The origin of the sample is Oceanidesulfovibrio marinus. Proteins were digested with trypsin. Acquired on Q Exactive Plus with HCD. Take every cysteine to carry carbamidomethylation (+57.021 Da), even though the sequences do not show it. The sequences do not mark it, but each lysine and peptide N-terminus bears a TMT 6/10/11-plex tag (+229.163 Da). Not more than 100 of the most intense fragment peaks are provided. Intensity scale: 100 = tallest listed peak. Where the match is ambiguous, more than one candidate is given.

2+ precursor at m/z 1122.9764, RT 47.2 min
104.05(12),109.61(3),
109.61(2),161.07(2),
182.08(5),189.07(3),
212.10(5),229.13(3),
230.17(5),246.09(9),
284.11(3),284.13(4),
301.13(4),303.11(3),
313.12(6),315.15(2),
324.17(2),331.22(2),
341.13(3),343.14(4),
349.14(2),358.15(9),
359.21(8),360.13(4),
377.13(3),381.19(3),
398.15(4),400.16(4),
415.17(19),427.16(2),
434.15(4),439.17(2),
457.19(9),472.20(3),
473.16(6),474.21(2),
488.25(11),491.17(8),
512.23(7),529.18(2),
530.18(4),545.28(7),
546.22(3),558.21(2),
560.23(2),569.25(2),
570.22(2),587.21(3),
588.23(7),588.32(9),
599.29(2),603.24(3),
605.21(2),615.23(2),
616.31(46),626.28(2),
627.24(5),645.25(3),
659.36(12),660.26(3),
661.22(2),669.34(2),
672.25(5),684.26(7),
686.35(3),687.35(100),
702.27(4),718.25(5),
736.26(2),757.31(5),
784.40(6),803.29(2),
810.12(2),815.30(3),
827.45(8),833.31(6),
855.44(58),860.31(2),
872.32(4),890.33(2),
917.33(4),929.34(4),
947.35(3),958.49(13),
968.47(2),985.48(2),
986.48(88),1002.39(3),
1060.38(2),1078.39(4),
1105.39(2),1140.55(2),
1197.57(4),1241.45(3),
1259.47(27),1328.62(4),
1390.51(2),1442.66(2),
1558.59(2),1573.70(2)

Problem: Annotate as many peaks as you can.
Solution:
182.08	y1
313.12	y2
427.16	y4
558.21	y5
615.23	y6
672.25	y7
803.29	y8
860.31	y9
917.33	y10
1105.39	y12
1259.47	y14
1390.51	y15
1558.59	y17
359.21	b1
488.25	b2
545.28	b3
616.31	b4
687.35	b5
784.40	b6
855.44	b7
986.48	b8
1140.55	b10
1197.57	b11
1328.62	b12
1442.66	b14
1573.70	b15
669.34	b5-18
968.47	b8-18
331.22	a1
588.32	a4
659.36	a5
827.45	a7
958.49	a8
161.07	GM-28 internal
189.07	GM internal
212.10	PGG internal
246.09	GGM internal
303.11	GGMG internal
343.14	MPGG internal
377.13	MGGM internal
400.16	PGGMG internal
457.19	PGGMGG internal
104.05	M immonium
230.17	intact tag

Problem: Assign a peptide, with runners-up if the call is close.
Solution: EEGAAPAMPGGMGGMGGMGGMY - 99%

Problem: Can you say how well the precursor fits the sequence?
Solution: Expected m/z 1122.9745; deviation +1.7 ppm.

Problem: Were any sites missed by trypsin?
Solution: None present.